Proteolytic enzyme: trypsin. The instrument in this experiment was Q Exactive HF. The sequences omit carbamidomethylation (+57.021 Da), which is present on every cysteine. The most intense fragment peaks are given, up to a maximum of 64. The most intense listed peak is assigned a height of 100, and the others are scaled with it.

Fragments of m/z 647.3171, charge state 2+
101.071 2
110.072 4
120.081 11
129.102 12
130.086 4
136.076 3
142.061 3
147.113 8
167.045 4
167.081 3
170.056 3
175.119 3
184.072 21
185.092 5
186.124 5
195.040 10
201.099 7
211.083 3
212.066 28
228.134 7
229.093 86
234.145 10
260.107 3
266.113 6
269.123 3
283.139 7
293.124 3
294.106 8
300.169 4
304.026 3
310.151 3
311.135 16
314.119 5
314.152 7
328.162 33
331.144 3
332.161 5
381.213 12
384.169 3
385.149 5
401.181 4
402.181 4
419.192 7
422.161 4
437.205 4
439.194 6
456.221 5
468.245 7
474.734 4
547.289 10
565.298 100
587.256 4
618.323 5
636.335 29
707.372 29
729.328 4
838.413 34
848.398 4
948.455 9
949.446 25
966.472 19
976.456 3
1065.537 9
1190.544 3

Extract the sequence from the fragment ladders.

A neutral mass of 1292.620 Da follows from the precursor at m/z 647.3171 with charge 2+.

y series read C-terminus first; origin at water plus a proton (19.018):
y1 147.113: +128.095 = K
y2 234.145: +87.032 = S
y3 381.213: +147.068 = F
y4 468.245: +87.032 = S
y5 565.298: +97.053 = P
y6 636.335: +71.037 = A
y7 707.372: +71.037 = A
y8 838.413: +131.041 = M
y9 966.472: +128.059 = Q
y10 1065.537: +99.065 = V
Last y ion to whole peptide (MH+): 228.09 = a mass that would fit M + P, or N + N

b-ion ladder, read starting at the N-terminus, from a single proton (1.007):
b2 229.093: +228.086 = a mass that would fit M + P, or N + N
b3 328.162: +99.069 = V
b4 456.221: +128.059 = Q
b5 587.256: +131.035 = M
b7 729.328: +142.072 = possibly A + A

Putting the steps together: {228.086}VQMAAPSFSK. This is not a full sequence.

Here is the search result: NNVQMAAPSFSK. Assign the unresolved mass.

- NN: calculated 228.086, observed 228.086
Its calculated mass is 1292.618 Da, and the precursor gives 1292.620.

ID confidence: 99%
Matched peaks: 101.071 Imm-Q; 120.081 Imm-F; 129.102 y1-H2O; 130.086 y1-NH3; 147.113 y1; 167.081 int(PS-H2O); 185.092 int(PS); 201.099 a2; 211.083 b2-H2O; 212.066 b2-NH3; 228.134 int(VQ); 229.093 b2; 234.145 y2; 260.107 int(QM); 300.169 a3; 310.151 b3-H2O; 311.135 b3-NH3; 314.152 int(PSF-H2O); 328.162 b3; 331.144 int(QMA); 332.161 int(PSF); 381.213 y3; 402.181 int(QMAA); 419.192 int(PSFS); 439.194 b4-NH3; 456.221 b4; 468.245 y4; 474.734 y9-H2O++; 547.289 y5-H2O; 565.298 y5; 587.256 b5; 618.323 y6-H2O; 636.335 y6; 707.372 y7; 729.328 b7; 838.413 y8; 948.455 y9-H2O; 949.446 y9-NH3; 966.472 y9; 1065.537 y10